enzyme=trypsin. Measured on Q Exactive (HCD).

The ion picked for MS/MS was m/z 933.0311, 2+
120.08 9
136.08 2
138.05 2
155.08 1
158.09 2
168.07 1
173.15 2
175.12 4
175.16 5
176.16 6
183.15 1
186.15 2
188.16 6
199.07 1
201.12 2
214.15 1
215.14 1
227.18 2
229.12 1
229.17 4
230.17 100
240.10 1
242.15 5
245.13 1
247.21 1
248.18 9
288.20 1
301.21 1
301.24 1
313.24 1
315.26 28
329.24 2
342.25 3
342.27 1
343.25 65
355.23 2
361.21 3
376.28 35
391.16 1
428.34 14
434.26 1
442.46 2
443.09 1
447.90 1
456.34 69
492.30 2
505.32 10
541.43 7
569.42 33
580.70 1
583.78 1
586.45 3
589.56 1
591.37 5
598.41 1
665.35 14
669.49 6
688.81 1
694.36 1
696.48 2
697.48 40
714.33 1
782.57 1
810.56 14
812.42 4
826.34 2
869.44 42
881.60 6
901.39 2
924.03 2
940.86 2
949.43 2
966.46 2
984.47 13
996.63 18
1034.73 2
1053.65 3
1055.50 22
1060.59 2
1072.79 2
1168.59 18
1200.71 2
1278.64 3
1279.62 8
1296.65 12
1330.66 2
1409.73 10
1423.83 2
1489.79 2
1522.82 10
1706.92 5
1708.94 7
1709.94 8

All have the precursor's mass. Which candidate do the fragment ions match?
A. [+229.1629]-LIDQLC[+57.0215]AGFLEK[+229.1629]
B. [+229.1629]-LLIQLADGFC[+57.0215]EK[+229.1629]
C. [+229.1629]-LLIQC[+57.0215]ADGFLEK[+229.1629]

Answer: B
The b and y ions that match come to 7 for A, 21 for B and 11 for C.

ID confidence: firm
Peak identities: imm F at 120.08, int. IQ-CO at 214.15, int. LI at 227.18, intact tag at 230.17, int. IQ at 242.15, a1 at 315.26, b1 at 343.25, int. LIQ at 355.23, y1 at 376.28, int. ADGF at 391.16, a2 at 428.34, b2 at 456.34, y2 at 505.32, a3 at 541.43, b3 at 569.42, y3 at 665.35, a4 at 669.49, b4 at 697.48, a5 at 782.57, b5 at 810.56, y4 at 812.42, y5 at 869.44, b6 at 881.60, prec-H2O++ at 924.03, y6 at 984.47, b7 at 996.63, b8 at 1053.65, y7 at 1055.50, y8 at 1168.59, b9 at 1200.71, y9-H2O at 1278.64, y9-NH3 at 1279.62, y9 at 1296.65, y10 at 1409.73, b11 at 1489.79, y11 at 1522.82